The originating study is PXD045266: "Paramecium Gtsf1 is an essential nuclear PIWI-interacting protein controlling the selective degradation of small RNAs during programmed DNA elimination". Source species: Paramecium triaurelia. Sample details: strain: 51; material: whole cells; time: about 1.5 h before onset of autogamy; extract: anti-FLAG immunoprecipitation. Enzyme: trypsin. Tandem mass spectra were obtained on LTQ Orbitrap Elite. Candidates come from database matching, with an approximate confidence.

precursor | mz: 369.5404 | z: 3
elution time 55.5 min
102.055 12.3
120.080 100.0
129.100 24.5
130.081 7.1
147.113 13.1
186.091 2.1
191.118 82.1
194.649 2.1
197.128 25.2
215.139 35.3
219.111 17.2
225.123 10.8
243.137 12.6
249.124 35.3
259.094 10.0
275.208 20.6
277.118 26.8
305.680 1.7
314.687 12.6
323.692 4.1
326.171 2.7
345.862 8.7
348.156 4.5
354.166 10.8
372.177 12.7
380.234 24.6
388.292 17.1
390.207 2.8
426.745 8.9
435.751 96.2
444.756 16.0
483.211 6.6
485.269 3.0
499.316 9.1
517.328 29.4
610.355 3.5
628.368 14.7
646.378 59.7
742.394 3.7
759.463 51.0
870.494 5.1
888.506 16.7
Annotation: imm. E 102.06 | imm. F 120.08 | y1 147.11 | a2 191.12 | y3^2 194.65 | b2 219.11 | FE-CO internal 249.12 | EE internal 259.09 | y2 275.21 | FE internal 277.12 | y5-H2O^2 314.69 | y5^2 323.69 | y8^3 345.86 | b3 348.16 | EIE-H2O internal 354.17 | EIE internal 372.18 | y6^2 380.23 | y3 388.29 | y7-H2O^2 435.75 | y7^2 444.76 | y4 517.33 | y5-H2O 628.37 | y5 646.38 | y6 759.46 | y7-H2O 870.49 | y7 888.51
Candidates, best first:
1. AFEIEELKK | 0.50
2. AFELEELKK | 0.50
I/L variants: identical fragment masses.